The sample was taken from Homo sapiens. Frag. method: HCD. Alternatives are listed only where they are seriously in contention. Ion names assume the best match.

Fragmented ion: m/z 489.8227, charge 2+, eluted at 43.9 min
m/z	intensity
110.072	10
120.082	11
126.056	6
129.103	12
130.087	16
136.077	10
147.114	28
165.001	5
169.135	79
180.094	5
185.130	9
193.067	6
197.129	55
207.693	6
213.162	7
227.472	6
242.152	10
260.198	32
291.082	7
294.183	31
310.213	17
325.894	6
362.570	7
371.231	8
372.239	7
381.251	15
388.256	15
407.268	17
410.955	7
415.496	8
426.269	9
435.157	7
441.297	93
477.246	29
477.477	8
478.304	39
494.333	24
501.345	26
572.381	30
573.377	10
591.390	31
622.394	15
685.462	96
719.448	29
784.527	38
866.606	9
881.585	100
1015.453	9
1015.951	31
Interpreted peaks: 147.11: y1 +K, 260.20: y2 +L, 388.26: y3 +Q, 501.35: y4 +I, 572.38: y5 +A, 685.46: y6 +L, 784.53: y7 +V, 881.59: y8 +P, 441.30: y8^2, 294.18: b3 +PPV, 407.27: b4 +L, 478.30: b5 +A, 591.39: b6 +I, 719.45: b7 +Q, 129.10: y1-H2O, 130.09: y1-NH3, 371.23: y3-NH3, 573.38: b6-H2O, 169.14: internal-PV-CO, 185.13: internal-LA, 197.13: internal-PV, 213.16: internal-VL, 242.15: internal-IQ, 310.21: internal-PVL, 381.25: internal-PVLA, 494.33: internal-PVLAI, 622.39: internal-PVLAIQ
Ranking:
* PPVLAIQLK: 99%
PTMs: none
Monoisotopic mass: 977.6274 Da
Precursor error: +3.6 ppm
Intensity explained: 81%
Backbone bonds with an ion: 8 of 8
Protein: Ubiquitin carboxyl-terminal hydrolase 9X (USP9X, Q93008)
Residues: 1790-1798
Taxon: Homo sapiens
Neutral mass: 977.631 Da